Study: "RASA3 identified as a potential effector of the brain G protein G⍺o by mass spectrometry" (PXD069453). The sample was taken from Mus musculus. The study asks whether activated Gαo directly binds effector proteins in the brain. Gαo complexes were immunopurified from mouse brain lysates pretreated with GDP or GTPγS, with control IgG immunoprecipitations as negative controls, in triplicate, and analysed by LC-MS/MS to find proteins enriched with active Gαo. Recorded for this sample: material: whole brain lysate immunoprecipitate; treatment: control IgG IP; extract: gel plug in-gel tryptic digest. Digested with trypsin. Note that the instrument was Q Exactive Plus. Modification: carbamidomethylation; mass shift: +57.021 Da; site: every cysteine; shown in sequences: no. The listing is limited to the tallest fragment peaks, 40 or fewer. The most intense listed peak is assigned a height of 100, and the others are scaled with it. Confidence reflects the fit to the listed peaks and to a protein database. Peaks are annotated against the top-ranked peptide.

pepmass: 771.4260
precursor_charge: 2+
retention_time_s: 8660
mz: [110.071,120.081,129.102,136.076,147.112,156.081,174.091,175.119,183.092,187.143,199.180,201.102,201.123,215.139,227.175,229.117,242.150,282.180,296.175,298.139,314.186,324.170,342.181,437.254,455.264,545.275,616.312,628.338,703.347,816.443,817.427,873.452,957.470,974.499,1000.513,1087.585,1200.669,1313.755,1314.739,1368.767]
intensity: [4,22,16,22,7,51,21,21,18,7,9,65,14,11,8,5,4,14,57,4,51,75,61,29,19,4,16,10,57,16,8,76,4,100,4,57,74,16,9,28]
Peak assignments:
175.12  y1 +R
545.28  y4 +QQN
616.31  y5 +A
703.35  y6 +S
873.45  y8 +GI
974.50  y9 +T
1087.59  y10 +L
1200.67  y11 +L
1313.76  y12 +L
342.18  b2 +(ac)-WL
455.26  b3 +L
957.47  y9-NH3
324.17  b2-H2O
437.25  b3-H2O
201.10  a1
314.19  a2
187.14  internal LT-CO
199.18  internal LL-CO
201.12  internal IS
215.14  internal LT
227.18  internal LL
Putative IDs:
1. (ac)-WLLLTGISAQQNR (0.80)
Neutral mass: 1540.837 Da